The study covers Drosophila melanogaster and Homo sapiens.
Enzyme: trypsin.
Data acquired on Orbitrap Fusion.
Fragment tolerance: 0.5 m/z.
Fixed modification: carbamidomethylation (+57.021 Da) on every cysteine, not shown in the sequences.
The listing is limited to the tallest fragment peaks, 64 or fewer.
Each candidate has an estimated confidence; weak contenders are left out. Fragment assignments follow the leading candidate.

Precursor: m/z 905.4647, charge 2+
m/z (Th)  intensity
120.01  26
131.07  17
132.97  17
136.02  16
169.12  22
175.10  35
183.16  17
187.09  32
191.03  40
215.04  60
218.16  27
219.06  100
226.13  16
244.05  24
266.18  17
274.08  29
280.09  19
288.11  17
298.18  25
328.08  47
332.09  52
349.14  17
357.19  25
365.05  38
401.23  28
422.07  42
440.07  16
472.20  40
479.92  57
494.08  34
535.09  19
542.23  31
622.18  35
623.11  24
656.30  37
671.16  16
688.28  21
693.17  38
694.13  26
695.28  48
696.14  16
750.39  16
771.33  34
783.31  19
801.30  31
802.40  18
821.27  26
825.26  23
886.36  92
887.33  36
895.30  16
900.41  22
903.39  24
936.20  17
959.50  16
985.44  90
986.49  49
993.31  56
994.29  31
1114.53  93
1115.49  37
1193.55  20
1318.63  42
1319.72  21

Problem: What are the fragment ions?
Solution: 120.01 is F immonium, 175.10 is y1, 191.03 is a2, 219.06 is b2, 288.11 is y2, 332.09 is b3, 401.23 is y3, 472.20 is y4, 656.30 is y6, 771.33 is y7, 825.26 is b7, 886.36 is y8, 887.33 is y8 M+1, 985.44 is y9, 986.49 is y9 M+1, 1114.53 is y10, 1115.49 is y10 M+1, 1318.63 is y12, 1319.72 is y12 M+1

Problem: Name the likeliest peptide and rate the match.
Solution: AFLCGFEVDDALALLR
P(correct): 0.99
Close rivals: none

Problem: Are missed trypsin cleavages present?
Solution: Missed cleavages: none.

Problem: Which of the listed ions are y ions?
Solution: y1, y2, y3, y4, y6, y7, y8, y9, y10 and y12.

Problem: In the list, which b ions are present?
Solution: b2, b3 and b7.

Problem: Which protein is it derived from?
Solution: RNA-binding protein pno1 (l(1)G0004, Q9VR89, Drosophila melanogaster), residues 127 to 142.